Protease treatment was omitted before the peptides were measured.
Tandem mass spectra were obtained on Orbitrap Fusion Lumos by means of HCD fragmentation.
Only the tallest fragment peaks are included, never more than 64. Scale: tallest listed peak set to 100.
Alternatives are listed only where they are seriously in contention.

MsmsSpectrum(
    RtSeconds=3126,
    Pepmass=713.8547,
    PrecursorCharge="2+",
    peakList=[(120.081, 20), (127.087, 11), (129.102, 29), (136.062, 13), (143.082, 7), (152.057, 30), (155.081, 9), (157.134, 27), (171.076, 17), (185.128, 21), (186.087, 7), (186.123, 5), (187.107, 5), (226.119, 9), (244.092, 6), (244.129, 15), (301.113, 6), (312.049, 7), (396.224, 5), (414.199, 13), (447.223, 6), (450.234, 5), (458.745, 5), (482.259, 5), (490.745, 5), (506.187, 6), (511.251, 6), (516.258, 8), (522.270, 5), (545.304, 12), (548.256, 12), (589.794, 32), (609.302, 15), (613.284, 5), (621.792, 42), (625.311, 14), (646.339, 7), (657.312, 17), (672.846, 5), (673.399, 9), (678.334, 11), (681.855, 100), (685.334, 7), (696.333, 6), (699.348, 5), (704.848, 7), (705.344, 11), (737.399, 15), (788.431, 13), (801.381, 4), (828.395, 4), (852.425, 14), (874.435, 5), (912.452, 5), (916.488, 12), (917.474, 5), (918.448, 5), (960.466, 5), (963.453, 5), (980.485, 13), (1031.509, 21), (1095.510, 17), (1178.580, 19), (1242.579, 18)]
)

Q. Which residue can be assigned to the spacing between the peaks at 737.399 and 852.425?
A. The gap equals 115.026 and corresponds to aspartate (D), which has a residue mass of 115.027.

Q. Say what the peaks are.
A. y4 522.270 | y5 +S 609.302 | y6 +K 737.399 | y7 +D 852.425 | y8 +Q 980.485 | y8++ 490.745 | y9 +D 1095.510 | y9++ 548.256 | y10 +F 1242.579 | y10++ 621.792 | y11++ +L 678.334 | b2 +AL 185.128 | b4 +FD 447.223 | y5-CH4SO 545.304 | y6-CH4SO 673.399 | y7-CH4SO 788.431 | y8-CH4SO 916.488 | y8-NH3 963.453 | y8-CH4SO++ 458.745 | y9-CH4SO 1031.509 | y9-CH4SO++ 516.258 | y10-CH4SO 1178.580 | y10-CH4SO++ 589.794 | y10-NH3++ 613.284 | y11-CH4SO++ 646.339 | b7-NH3 801.381 | a2 157.134 | p-CH4SO++ 681.855 | p-H2O++ 704.848 | p-NH3++ 705.344 | int(FDQD) 506.187 | F immonium 120.081

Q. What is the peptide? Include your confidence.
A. ALFDQDKSSM[Oxidation]RL, probability 99%